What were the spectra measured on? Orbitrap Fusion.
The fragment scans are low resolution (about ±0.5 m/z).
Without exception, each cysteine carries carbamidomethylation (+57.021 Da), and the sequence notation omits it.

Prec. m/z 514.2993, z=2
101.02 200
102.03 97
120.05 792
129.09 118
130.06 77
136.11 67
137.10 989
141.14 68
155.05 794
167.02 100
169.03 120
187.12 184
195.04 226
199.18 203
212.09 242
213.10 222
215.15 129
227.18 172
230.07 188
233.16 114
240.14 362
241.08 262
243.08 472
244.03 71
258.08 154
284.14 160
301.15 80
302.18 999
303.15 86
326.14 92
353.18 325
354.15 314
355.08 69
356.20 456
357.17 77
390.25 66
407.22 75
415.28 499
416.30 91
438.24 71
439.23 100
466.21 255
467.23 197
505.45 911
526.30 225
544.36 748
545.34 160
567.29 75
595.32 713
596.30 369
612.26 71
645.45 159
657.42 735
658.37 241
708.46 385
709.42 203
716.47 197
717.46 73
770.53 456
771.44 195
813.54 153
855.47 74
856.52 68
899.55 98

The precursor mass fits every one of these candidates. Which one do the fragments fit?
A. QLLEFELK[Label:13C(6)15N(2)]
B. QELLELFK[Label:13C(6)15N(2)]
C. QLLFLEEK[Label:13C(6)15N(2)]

Option B, QELLELFK[Label:13C(6)15N(2)].

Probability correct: 99%
Fragment assignments:
101.02  a1
120.05  imm(F)
137.10  y1-H2O
155.05  y1
230.07  a2
240.14  b2-H2O
258.08  b2
284.14  y2-H2O
302.18  y2
353.18  b3-H2O
415.28  y3
416.30  y3 isotope
466.21  b4-H2O
505.45  p-H2O++
526.30  y4-H2O
544.36  y4
545.34  y4 isotope
595.32  b5-H2O
596.30  b5-H2O isotope
657.42  y5
658.37  y5 isotope
770.53  y6
771.44  y6 isotope
855.47  b7-H2O
899.55  y7